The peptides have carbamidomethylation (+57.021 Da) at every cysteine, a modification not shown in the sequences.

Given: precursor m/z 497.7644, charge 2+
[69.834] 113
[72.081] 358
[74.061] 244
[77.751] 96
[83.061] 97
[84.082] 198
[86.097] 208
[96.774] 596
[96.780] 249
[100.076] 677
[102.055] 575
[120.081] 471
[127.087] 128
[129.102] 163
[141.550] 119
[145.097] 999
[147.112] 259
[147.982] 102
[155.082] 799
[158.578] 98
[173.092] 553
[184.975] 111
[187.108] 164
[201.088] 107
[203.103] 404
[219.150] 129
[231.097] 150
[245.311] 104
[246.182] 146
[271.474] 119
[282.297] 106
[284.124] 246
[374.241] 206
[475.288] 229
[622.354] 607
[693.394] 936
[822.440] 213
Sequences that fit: {"ATEAFTGAVK": "firm, 99%"}
Modified residues: none | Theoretical neutral mass: 993.5131 Da | Precursor error: +1.1 ppm | Explained intensity: 71% | Cleavages seen: 7 of 9 | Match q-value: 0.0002 | Protein: Iron uptake system component EfeM (efeM, P39596) | Taxon: Bacillus subtilis | Stretches of unproven order: A1-T2, G7-A8
Marked peaks: 72.081 -> V immonium | 74.061 -> T immonium | 84.082 -> K-NH3 immonium | 102.055 -> E immonium | 120.081 -> F immonium | 129.102 -> y1-H2O | 145.097 -> a2 | 147.112 -> y1 | 155.082 -> b2-H2O | 173.092 -> b2 | 201.088 -> int(EA) | 203.103 -> int(TE-CO) | 231.097 -> int(TE) | 246.182 -> y2 | 284.124 -> b3-H2O | 374.241 -> y4 | 475.288 -> y5 | 622.354 -> y6 | 693.394 -> y7 | 822.440 -> y8

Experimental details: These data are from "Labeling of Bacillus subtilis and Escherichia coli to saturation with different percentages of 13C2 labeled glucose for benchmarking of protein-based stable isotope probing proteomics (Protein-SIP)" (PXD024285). Organisms in this study: Escherichia coli and Bacillus subtilis subsp. subtilis 6051-HGW. Recorded for this sample: strain: ATCC 6051; material: cells; medium: Bacillus minimal medium with glucose; treatment: glucose-2-13C labeling; dose: 0% 13C2 glucose (natural abundance). Enzyme used for proteolysis: trypsin. Instrument and fragmentation method: Q Exactive Plus, HCD.